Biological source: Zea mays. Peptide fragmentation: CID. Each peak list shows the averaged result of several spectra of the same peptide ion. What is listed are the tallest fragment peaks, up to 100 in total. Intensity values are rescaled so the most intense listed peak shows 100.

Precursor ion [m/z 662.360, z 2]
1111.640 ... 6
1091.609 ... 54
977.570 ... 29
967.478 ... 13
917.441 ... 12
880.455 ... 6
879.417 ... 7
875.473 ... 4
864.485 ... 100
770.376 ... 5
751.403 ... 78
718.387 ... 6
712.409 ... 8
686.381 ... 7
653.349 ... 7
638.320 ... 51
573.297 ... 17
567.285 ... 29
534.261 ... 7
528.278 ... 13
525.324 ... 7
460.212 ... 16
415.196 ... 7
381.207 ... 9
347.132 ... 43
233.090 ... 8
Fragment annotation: y3 +YAK = 381.21 | y4 +W = 567.29 | y5 +A = 638.32 | y6 +L = 751.40 | y7 +L = 864.49 | y8 +I = 977.57 | y9 +N = 1091.61 | b2 +TM = 233.09 | b3 +N = 347.13 | b4 +I = 460.21 | b5 +L = 573.30 | b6 +L = 686.38 | precursor-H2O^2 = 653.35 | int LAWY = 534.26
Putative peptide: TMNILLAWYAK
Confidence: 0.99
Other contenders: n/a
PTMs: none
Explained intensity: 83%
Backbone bonds with an ion: 7 of 10